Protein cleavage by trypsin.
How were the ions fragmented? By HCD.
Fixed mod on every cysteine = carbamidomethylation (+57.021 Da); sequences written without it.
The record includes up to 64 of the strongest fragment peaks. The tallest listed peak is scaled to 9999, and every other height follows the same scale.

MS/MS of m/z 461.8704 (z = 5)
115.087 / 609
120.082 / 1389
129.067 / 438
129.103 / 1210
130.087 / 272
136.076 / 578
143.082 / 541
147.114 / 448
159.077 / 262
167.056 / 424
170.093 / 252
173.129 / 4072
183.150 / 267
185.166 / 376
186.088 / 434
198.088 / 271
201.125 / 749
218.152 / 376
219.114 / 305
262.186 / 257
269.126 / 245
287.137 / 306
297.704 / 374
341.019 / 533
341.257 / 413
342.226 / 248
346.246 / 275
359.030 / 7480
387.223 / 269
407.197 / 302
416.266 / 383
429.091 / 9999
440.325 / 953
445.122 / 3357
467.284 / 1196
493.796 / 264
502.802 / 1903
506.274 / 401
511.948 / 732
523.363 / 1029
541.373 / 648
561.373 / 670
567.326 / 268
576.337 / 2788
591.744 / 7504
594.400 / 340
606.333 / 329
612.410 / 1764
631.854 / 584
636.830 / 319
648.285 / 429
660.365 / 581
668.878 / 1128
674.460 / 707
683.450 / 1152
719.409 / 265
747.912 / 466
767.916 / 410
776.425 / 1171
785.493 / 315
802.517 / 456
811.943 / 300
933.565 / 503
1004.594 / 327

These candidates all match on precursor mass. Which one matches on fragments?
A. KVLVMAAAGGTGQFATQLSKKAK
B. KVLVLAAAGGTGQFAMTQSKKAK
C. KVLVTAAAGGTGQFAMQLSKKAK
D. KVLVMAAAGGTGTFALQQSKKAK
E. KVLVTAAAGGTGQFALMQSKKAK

Candidate C.

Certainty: almost certain
What each peak is: 576.34 y10++, 502.80 y9++, 612.41 b6+, 120.08 immonium F, 129.10 y1-H2O+, 467.28 y8++, 776.43 y15++, 683.45 b7+, 668.88 y12++, 523.36 b5-H2O+, 440.33 b4+, 201.13 y2-NH3+, 674.46 y6+, 561.37 y5+, 541.37 b5+, 631.85 y11-NH3++, 660.37 y12-NH3++, 933.57 y8+, 747.91 y14++, 802.52 y7+, 147.11 y1+, 186.09 internal AGG, 341.26 b3+, 767.92 y15-NH3++, 218.15 y2+, 297.70 b6-H2O++, 594.40 b6-H2O+, 1004.59 y9+, 785.49 y7-NH3+, 287.14 internal TGQ, 811.94 y16++, 346.25 y3+, 130.09 y1-NH3+, 567.33 y10-H2O++, 719.41 y13++, 493.80 y9-H2O++, 262.19 b5-H2O++, 342.23 b7++, 269.13 internal TGQ-H2O